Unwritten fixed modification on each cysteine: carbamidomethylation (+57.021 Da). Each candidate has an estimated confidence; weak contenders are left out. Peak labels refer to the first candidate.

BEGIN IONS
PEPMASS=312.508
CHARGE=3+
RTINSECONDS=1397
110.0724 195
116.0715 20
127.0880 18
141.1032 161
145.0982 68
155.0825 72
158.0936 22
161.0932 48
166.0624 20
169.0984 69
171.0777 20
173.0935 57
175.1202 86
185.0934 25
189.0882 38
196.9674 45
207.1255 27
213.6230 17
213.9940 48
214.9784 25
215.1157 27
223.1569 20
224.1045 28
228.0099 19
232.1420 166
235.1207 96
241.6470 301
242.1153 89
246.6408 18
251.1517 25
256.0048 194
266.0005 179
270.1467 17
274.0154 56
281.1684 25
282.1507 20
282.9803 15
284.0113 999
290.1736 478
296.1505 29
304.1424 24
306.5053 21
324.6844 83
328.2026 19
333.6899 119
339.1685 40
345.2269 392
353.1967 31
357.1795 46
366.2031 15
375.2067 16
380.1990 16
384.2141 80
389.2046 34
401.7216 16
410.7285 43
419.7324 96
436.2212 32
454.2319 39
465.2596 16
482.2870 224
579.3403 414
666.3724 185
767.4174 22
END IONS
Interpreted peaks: 175.1202 [y1 +R], 232.1420 [y2 +G], 345.2269 [y3 +L], 482.2870 [y4 +H], 241.6470 [y4 2+], 579.3403 [y5 +P], 290.1736 [y5 2+], 666.3724 [y6 +S], 333.6899 [y6 2+], 767.4174 [y7 +T], 384.2141 [y7 2+], 419.7324 [y8 2+ +A], 169.0984 [b2 +PA], 270.1467 [b3 +T], 357.1795 [b4 +S], 454.2319 [b5 +P], 296.1505 [b6 2+ +H], 158.0936 [y1-NH3], 215.1157 [y2-NH3], 328.2026 [y3-NH3], 465.2596 [y4-NH3], 324.6844 [y6-H2O 2+], 375.2067 [y7-H2O 2+], 410.7285 [y8-H2O 2+], 339.1685 [b4-H2O], 436.2212 [b5-H2O], 141.1032 [a2], 306.5053 [precursor-H2O 3+], 145.0982 [int(AT-CO)], 155.0825 [int(AT-H2O)], 161.0932 [int(TS-CO)], 171.0777 [int(TS-H2O)], 173.0935 [int(AT)], 185.0934 [int(SP)], 189.0882 [int(TS)], 207.1255 [int(PH-CO)], 223.1569 [int(HL-CO)], 235.1207 [int(PH)], 251.1517 [int(HL)], 110.0724 [immonium H]
Best match: PATSPHLGR (99%)
PTMs: none; Molecular formula: C40H66N14O12; Cleavages seen: 8 of 8; Taxon: Homo sapiens; Neutral mass: 934.502 Da

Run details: The sample was obtained from Homo sapiens. Acquired with HCD fragmentation.